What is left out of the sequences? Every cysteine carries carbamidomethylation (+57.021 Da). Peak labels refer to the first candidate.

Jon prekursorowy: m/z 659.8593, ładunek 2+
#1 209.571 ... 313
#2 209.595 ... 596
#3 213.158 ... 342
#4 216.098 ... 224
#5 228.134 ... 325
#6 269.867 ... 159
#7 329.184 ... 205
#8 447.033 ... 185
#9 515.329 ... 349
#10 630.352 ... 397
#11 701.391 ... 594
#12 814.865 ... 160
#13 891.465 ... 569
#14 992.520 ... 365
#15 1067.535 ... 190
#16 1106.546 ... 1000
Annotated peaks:
213.158,b(2)
216.098,int NT
228.134,int IN
515.329,y(4)
630.352,y(5)
701.391,y(6)
891.465,y(7)
992.520,y(8)
1106.546,y(9)
Best match: VINTW(+3.99)ADILNR
Match probability: 65%
Other candidates: VINTW(+3.99)ADIINR 10%; VLNTW(+3.99)ADILNR 10%
These differ only by I and L, which have the same mass.
Measured neutral mass: 1317.704 Da

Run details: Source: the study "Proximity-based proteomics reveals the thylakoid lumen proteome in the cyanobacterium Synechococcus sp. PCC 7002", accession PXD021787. Species in the dataset: Synechococcus sp. and Picosynechococcus sp. PCC 7002. APEX2 proximity labelling was used to map the thylakoid lumen proteome of the cyanobacterium Synechococcus sp. PCC 7002. Biotinylated proteins from cells expressing lumen-targeted PsbU-APEX2 were compared with those from cells expressing cytoplasmic GFP-APEX2 (two independent samples each) by label-free proteomics. Experimental condition: strain: PCC 7002; material: cells; medium: A+ medium, 37 °C, continuous light; treatment: biotin-phenol 2.5 mM 30 min then H2O2 10 mM 1 min (APEX2 labelling); extract: streptavidin enrichment of biotinylated proteins, on-bead trypsin digest. The proteins had been digested by trypsin. Instrument = Q Exactive HF-X. Peaks come from MaxQuant's processed lists, in which most multiply charged fragments are given as 1+.